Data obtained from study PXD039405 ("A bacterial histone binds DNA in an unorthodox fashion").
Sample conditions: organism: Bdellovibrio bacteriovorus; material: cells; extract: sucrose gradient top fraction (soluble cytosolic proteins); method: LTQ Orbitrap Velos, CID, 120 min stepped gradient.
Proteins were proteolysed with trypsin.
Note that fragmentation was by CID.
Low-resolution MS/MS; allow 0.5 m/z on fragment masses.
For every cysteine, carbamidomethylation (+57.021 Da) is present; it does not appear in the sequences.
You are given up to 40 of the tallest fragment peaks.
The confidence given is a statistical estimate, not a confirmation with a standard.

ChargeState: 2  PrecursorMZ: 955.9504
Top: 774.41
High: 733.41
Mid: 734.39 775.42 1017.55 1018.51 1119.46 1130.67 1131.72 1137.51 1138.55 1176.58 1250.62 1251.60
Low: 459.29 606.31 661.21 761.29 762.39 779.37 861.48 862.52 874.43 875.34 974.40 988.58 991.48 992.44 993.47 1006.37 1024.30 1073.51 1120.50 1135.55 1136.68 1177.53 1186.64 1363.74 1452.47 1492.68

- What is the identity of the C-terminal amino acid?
  K, lysine.

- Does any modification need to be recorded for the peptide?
  Yes, namely oxidation on M1 and oxidation on M8.

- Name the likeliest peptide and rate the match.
    M(+15.99)AAEEIDM(+15.99)TLPAFSQPK (0.99)

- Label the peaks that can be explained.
  * 774.41 = y7+
* 775.42 = y7+ isotope
* 1250.62 = y11+
* 1137.51 = b10+
* 1119.46 = b10-H2O+
* 1251.60 = y11+ isotope
* 1138.55 = b10+ isotope
* 988.58 = y9+
* 1135.55 = y10+
* 1363.74 = y12+
* 606.31 = y5+
* 459.29 = y4+
* 1024.30 = b9+
* 1006.37 = b9-H2O+
* 1492.68 = y13+
* 661.21 = b6+

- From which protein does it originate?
  Phenylalanine--tRNA ligase alpha subunit (pheS, Q6MMJ2, Bdellovibrio bacteriovorus), residues 89 to 105.

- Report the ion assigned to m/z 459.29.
  The ion y4+ accounts for m/z 459.29: the last 4 residues (SQPK), charge 1+.

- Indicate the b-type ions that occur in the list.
  b6, b9 and b10.

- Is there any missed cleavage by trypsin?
  Missed cleavages: none.